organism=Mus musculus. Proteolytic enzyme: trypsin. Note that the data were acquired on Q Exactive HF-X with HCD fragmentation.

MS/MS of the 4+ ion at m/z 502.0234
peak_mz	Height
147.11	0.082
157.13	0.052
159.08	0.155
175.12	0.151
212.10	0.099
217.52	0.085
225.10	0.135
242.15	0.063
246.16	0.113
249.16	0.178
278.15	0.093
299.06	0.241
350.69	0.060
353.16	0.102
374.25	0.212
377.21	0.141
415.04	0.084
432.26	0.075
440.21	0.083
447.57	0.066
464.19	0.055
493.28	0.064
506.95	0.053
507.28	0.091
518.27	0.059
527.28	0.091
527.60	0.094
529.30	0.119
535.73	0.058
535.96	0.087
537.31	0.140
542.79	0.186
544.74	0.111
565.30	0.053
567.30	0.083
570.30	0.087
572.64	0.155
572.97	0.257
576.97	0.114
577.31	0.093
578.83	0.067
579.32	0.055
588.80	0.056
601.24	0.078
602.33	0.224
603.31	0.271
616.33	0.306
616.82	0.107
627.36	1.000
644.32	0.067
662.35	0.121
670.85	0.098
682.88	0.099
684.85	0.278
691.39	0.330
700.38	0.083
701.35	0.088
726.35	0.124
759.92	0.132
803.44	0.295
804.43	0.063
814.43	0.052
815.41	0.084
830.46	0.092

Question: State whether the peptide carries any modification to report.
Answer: No, none to report.

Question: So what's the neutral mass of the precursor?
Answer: Neutral mass: 2004.064 Da; formula: (m/z − 1.00728) × 4.

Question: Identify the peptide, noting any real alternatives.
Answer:
1) SALQSHQPVARPVAMGLSR (prob. 0.99)

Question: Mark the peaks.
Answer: b2+ 159.08, y1+ 175.12, internal-QSH 353.16, y4+ 432.26, y14+++ 506.95, y14+++ isotope 507.28, y10++ 529.30, y15+++ 535.96, y11++ 578.83, y17+++ 616.33, y12++ 627.36, y13-NH3++ 682.88, y13++ 691.39, y14++ 759.92, y15++ 803.44, y8+ 830.46

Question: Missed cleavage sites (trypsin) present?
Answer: No missed cleavages.

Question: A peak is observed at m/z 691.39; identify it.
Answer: m/z 691.39: y13++, the last 13 residues (QPVARPVAMGLSR), charge 2+.